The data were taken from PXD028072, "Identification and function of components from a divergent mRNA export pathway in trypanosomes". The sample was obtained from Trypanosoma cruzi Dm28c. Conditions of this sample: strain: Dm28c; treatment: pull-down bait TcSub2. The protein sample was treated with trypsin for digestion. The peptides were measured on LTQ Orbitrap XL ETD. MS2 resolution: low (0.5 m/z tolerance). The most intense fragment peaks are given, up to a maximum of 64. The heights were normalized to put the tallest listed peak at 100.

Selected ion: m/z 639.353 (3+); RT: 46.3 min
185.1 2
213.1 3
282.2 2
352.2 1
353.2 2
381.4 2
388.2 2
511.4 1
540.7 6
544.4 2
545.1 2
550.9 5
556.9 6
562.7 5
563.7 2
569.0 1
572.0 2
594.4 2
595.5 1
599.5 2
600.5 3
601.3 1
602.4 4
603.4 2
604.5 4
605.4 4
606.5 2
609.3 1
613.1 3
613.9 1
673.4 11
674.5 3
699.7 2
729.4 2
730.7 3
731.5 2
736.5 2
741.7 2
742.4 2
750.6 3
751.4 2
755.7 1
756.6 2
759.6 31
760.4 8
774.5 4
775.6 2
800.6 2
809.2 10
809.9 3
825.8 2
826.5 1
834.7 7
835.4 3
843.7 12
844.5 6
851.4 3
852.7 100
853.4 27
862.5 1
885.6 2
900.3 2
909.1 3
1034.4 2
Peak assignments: y5 = 602.4, y6 +A = 673.4, y7 +T = 774.5, y14++ = 759.6, y15++ +V = 809.2, y16++ +S = 852.7, y17++ +L = 909.1, b2 +VL = 213.1, b4-H2O = 381.4, y16-H2O++ or y8-H2O = 843.7, y5 isotope = 603.4, y6 isotope = 674.5, y7 isotope = 775.6
Likeliest peptide: VLSVGDRVDNSTATLLQK (confidence 99%)
PTMs: none | Chemical formula: C81H142N24O29 | Calculated mass: 1915.0375 Da | Explained intensity: 54% | Measured neutral mass: 1915.037 Da | Residues whose order the peaks leave open: G5-S11, T14-K18